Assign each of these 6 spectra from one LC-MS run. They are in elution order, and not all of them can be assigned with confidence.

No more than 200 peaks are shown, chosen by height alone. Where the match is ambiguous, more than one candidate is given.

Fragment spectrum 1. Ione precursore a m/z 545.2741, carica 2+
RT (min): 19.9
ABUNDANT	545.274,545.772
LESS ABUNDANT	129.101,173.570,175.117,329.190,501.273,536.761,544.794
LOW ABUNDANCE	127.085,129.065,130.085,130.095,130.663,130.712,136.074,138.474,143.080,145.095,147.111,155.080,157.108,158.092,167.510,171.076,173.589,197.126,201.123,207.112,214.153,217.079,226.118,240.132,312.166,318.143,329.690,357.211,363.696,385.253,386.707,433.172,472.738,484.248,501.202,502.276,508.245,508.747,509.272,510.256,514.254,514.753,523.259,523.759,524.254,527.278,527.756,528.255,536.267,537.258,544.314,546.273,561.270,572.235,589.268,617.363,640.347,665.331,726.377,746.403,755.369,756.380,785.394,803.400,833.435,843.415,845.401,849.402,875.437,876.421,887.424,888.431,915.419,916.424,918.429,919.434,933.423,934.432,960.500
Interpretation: GPYDRPGTAR
Match confidence: 99%
Lower-ranked matches: nothing close
Theoretical neutral mass: 1088.5363 Da | Mass error: -2.4 ppm | Organism: Mus musculus | Precursor neutral mass: 1088.534 Da
Assigned peaks: a2+ (127.085); Y immonium (136.074); b2+ (155.080); y1-H2O+ (157.108); y1-NH3+ (158.092); y1+ (175.117); b3+ (318.143); y6++ (329.190); y6++ M+1 (329.690); y7++ (386.707); b4+ (433.172); y5-NH3+ (484.248); y5+ (501.273); y5+ M+1 (502.276); y9-NH3++ (508.245); y9-NH3++ M+1 (508.747); parent-H2O++ (536.267); parent-NH3++ (536.761); parent-NH3++ M+1 (537.258); parent++ (545.274); parent++ M+1 (545.772); parent++ M+2 (546.273); a5+ (561.270); b5-NH3+ (572.235); b5+ (589.268); y6-NH3+ (640.347); y7-NH3+ (755.369); a9+ (887.424); a9+ M+1 (888.431); b9+ (915.419); b9+ M+1 (916.424); y8-NH3+ (918.429); y8-NH3+ M+1 (919.434)

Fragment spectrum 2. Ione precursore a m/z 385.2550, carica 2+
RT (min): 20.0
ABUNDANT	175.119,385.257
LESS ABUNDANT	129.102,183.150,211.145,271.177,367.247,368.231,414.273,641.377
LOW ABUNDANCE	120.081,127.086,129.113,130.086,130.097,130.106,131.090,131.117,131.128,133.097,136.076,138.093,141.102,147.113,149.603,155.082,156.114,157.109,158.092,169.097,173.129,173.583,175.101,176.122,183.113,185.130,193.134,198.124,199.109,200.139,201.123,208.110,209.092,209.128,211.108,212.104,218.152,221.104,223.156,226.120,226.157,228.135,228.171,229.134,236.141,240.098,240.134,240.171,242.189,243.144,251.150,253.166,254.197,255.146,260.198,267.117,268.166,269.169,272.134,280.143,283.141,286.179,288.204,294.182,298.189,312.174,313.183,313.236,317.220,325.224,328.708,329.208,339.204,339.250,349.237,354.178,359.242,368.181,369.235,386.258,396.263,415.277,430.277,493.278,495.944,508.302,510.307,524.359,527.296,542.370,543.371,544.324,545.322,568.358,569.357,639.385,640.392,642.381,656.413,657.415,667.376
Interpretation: PKVAKAR
Match confidence: 60%
Lower-ranked matches: other (40%)
Precursor neutral mass: 768.495 Da
Assigned peaks: R immonium (129.113); y1-H2O+ (157.109); y1-NH3+ (158.092); y1+ (175.119); y1+ M+1 (176.122); b2-NH3+ (209.128); b2+ (226.157); y2-NH3+ (229.134); internal AKA (271.177); b3+ (325.224); parent++ (385.257); b4+ (396.263); b5+ (524.359)

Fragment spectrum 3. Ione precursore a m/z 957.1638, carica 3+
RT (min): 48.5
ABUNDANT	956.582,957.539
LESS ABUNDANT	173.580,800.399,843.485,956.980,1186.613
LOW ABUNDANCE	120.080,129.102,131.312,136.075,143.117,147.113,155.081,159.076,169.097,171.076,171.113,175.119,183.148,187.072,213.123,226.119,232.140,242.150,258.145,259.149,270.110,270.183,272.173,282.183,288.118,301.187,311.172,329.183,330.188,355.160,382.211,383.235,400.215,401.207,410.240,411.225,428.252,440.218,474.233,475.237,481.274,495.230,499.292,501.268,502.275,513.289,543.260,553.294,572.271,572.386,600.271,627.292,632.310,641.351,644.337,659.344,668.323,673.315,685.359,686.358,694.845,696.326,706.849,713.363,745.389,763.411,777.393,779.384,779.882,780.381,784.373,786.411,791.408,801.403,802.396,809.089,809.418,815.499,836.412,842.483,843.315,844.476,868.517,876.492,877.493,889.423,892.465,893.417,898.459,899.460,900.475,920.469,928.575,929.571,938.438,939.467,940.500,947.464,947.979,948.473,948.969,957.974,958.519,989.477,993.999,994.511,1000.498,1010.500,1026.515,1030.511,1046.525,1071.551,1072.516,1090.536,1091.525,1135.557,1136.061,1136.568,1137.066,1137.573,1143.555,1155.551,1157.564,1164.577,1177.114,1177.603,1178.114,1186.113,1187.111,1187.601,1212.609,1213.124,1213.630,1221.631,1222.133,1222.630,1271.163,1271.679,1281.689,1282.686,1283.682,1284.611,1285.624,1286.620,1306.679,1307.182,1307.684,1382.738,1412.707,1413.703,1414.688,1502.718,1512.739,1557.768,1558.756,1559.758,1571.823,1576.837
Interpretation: SAVAVAPTSVHSSVGHTPIATVPAMPQEK
Match confidence: 99%
Lower-ranked matches: nothing close
Theoretical neutral mass: 2868.4804 Da | Mass error: -3.8 ppm | Organism: Mus musculus | Precursor neutral mass: 2868.470 Da
Assigned peaks: y1-H2O+ (129.102); y1+ (147.113); b2+ (159.076); internal AVA (242.150); b3+ (258.145); b3+ M+1 (259.149); internal VAV (270.183); internal PIA (282.183); a4+ (301.187); b4-H2O+ (311.172); b4+ (329.183); b4+ M+1 (330.188); internal PQE (355.160); b5-H2O+ (410.240); b5+ (428.252); b6-H2O+ (481.274); b6+ (499.292); y4+ (501.268); y4+ M+1 (502.275); y5+ (632.310); y12++ (641.351); y7+ (800.399); y7+ M+1 (801.403); y8+ (899.460); y19++ (993.999); y10+ (1071.551); y23-H2O++ (1177.114); y23++ (1186.113); y23++ M+1 (1186.613); y23++ M+2 (1187.111); y24-H2O++ (1212.609); y24-NH3++ (1213.124); y24-NH3++ M+1 (1213.630); y24++ (1221.631); y24++ M+1 (1222.133); y24++ M+2 (1222.630); y25++ (1271.163); y12+ (1281.689); y12+ M+1 (1282.686); y12+ M+2 (1283.682); y26++ (1306.679); y26++ M+1 (1307.182); y26++ M+2 (1307.684); y13+ (1382.738); y15+ (1576.837)

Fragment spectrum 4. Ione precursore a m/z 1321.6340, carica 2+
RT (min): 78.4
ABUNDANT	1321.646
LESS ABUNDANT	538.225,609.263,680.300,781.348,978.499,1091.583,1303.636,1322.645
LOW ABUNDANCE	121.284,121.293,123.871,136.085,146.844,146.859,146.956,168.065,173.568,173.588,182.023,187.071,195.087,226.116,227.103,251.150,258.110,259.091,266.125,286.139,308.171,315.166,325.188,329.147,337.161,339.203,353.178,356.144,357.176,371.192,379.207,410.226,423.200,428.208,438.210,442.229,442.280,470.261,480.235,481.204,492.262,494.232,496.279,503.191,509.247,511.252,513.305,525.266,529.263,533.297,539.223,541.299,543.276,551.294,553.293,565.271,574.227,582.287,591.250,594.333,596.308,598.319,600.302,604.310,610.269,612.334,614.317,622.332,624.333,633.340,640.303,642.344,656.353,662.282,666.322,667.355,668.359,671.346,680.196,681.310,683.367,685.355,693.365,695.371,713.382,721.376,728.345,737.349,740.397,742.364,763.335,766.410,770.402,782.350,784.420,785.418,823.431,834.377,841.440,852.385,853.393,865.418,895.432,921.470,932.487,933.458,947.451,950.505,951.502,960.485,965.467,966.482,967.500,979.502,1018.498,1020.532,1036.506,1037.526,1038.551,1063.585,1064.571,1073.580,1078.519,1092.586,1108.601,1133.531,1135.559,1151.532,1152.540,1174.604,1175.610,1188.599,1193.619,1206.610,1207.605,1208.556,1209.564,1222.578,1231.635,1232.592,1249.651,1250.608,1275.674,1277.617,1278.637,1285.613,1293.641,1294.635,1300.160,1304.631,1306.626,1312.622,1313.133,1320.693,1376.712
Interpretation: unassigned
Precursor neutral mass: 2641.253 Da

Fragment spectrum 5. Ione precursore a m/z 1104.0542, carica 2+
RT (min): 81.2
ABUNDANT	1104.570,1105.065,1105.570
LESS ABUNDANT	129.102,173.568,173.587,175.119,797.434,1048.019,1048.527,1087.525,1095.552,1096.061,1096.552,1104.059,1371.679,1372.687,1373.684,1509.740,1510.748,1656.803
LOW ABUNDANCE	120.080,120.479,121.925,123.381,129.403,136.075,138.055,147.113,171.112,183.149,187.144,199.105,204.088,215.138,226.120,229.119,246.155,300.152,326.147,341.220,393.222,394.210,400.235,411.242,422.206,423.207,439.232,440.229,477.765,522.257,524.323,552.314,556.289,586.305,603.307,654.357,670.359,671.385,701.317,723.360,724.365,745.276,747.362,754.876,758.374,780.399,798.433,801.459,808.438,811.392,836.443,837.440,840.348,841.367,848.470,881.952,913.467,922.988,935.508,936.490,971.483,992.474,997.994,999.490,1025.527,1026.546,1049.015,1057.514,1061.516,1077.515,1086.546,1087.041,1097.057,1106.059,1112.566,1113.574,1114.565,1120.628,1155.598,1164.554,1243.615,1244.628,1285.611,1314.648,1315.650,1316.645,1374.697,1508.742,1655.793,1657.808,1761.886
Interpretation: LPGGNIFHGAMSLDQLYFAR
Match confidence: 99%
Lower-ranked matches: nothing close
Theoretical neutral mass: 2206.0993 Da | Mass error: -2.5 ppm | Organism: Mus musculus | Precursor neutral mass: 2206.094 Da
Assigned peaks: F immonium (120.080); Y immonium (136.075); y1+ (175.119); a2+ (183.149); y2+ (246.155); internal PGGN (326.147); y3+ (393.222); b5-NH3+ (422.206); b5+ (439.232); a6+ (524.323); b6+ (552.314); y4+ (556.289); y13++ (754.876); y6-NH3+ (780.399); y6+ (797.434); y6+ M+1 (798.433); b8+ (836.443); b8+ M+1 (837.440); y8+ (1025.527); b11-H2O+ (1077.515); b11+ (1095.552); b11+ M+1 (1096.552); parent++ (1104.059); y9+ (1112.566); y9+ M+1 (1113.574); b12-H2O+ (1164.554); y10+ (1243.615); y11+ (1314.648); y11+ M+1 (1315.650); y11+ M+2 (1316.645); y12+ (1371.679); y12+ M+1 (1372.687); y12+ M+2 (1373.684); y12+ M+3 (1374.697); y13+ (1508.742); y14+ (1655.793)

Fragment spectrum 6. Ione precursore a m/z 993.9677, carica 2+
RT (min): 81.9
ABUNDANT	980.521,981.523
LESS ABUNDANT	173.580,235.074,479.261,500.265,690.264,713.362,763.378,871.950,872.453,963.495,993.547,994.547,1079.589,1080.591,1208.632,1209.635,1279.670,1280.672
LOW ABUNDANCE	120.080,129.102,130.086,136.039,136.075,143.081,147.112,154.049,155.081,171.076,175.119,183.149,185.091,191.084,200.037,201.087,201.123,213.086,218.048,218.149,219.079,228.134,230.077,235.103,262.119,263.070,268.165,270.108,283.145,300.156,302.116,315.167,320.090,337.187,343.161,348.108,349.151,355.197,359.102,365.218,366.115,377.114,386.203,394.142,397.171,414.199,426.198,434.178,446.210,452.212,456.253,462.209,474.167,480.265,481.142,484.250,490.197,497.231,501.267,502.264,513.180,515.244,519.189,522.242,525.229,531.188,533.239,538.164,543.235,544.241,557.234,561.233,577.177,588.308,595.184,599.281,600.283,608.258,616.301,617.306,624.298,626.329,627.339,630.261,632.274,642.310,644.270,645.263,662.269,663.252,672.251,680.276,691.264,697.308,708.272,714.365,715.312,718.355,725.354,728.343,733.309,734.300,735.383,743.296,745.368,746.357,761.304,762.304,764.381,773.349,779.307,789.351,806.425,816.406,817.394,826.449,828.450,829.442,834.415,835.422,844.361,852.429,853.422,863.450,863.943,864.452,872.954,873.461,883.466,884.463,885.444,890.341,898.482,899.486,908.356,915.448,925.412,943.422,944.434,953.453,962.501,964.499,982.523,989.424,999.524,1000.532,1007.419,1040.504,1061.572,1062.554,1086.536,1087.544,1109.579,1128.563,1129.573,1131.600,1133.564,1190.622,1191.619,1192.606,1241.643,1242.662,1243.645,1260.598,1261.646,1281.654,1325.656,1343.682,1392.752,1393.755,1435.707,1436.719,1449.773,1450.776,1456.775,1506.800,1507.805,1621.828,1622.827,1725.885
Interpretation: SM[Oxidation]MN[Deamidated]GGLAEVPGLSFNFAK
Match confidence: 65%
Lower-ranked matches: SMM[Oxidation]N[Deamidated]GGLAEVPGLSFNFAK (30%)
Organism: Mus musculus | Precursor neutral mass: 1985.921 Da
Assigned peaks (first sequence): F immonium (120.080); y1-H2O+ (129.102); y1-NH3+ (130.086); y1+ (147.112); internal PG (155.081); b2-CH4SO+ (171.076); internal AE (201.087); y2-NH3+ (201.123); y2+ (218.149); internal GGL (228.134); internal N[Deamidated]GG (230.077); b2+ (235.074); internal FN (262.119); internal PGL (268.165); internal AEV (300.156); b3-CH4SO+ (302.116); internal N[Deamidated]GGL (343.161); b3-H2O+ (348.108); internal SFN (349.151); internal PGLS (355.197); y3+ (365.218); b3+ (366.115); b5-CH4SO+ (474.167); y4+ (479.261); y4+ M+1 (480.265); b4+ (481.142); internal PGLSF (502.264); b6-CH4SO+ (531.188); b5+ (538.164); b6-H2O+ (577.177); b6+ (595.184); y5+ (626.329); b7-CH4SO+ (644.270); a7+ (680.276); b7-H2O+ (690.264); b7-H2O+ M+1 (691.264); b7+ (708.272); y6+ (713.362); y6+ M+1 (714.365); b8-CH4SO+ (715.312); b8+ (779.307); y7+ (826.449); y8+ (883.466); y8+ M+1 (884.463); b9-H2O+ (890.341); b9+ (908.356); b10-CH4SO+ (943.422); y9-H2O+ (962.501); y9-NH3+ (963.495); y9-NH3+ M+1 (964.499); y9+ (980.521); y9+ M+1 (981.523); y9+ M+2 (982.523); b10+ (1007.419); y10-H2O+ (1061.572); y10-NH3+ (1062.554); y10+ (1079.589); y10+ M+1 (1080.591); y11-H2O+ (1190.622); y11-H2O+ M+1 (1191.619); y11+ (1208.632); y11+ M+1 (1209.635); y12-H2O+ (1261.646); y12+ (1279.670); y12+ M+1 (1280.672); y13+ (1392.752); y13+ M+1 (1393.755); y14+ (1449.773); y14+ M+1 (1450.776); y15+ (1506.800); y15+ M+1 (1507.805); y16+ (1621.828); y16+ M+1 (1622.827)

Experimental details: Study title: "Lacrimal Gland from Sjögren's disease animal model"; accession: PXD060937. The biological source of the sample is Mus musculus. The study compares the lacrimal gland proteome of a mouse model of Sjögren's disease and aqueous-deficient dry eye with wild-type control mice. Lacrimal glands from 38-week-old male NOD-derived NOR/LtJ mice and age- and sex-matched BALB/c controls were analysed by label-free quantitative proteomics. Digestion enzyme: trypsin. Spectra from Orbitrap Fusion ETD, fragmentation method HCD.